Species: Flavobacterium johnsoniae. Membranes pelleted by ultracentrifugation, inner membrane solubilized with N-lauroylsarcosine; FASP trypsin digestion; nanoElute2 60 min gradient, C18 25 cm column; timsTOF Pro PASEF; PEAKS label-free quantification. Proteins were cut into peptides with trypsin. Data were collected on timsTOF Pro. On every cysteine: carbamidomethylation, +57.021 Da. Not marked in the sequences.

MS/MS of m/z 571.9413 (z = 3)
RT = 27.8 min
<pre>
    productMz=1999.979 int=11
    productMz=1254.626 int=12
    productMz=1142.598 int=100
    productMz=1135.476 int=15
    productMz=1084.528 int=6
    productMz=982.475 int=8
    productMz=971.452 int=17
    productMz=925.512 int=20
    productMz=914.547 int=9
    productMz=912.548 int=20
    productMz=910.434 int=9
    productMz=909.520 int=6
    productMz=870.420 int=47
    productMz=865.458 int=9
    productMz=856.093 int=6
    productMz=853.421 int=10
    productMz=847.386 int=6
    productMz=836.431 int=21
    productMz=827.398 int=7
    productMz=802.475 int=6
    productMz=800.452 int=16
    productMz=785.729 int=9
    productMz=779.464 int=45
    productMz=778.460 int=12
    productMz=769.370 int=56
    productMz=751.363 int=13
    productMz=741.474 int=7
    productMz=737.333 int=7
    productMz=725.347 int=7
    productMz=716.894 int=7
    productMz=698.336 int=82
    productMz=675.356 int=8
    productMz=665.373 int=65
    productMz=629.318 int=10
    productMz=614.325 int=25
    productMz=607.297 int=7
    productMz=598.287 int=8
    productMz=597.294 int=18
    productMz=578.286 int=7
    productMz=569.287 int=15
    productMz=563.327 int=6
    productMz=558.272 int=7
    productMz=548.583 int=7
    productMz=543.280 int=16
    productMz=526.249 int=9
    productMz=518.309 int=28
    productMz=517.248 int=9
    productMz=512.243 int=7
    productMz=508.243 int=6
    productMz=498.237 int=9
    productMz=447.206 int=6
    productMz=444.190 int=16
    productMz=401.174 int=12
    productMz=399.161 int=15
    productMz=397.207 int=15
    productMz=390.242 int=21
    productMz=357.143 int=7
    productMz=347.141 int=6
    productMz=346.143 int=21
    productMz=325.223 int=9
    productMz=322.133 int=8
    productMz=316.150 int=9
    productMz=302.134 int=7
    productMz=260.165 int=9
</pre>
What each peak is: 397.21 -> y3 | 526.25 -> y4 | 597.29 -> y5 | 698.34 -> y6 | 769.37 -> y7 | 870.42 -> y8 | 971.45 -> y9 | 543.28 -> b5 | 614.33 -> b6 | 508.24 -> y4-H2O | 751.36 -> y7-H2O | 725.35 -> b7-H2O | 302.13 -> int. AET | 316.15 -> int. SEV
Candidate peptides:
#1 NISEVAETTATAEYSK: 0.99
Mods: none | Elemental formula: C72H116N18O30 | Mass error: -4.9 ppm | Cleavages seen: 9 of 15 | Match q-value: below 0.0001 | Order not fixed by the main ion series: N1-V5, Y14-K16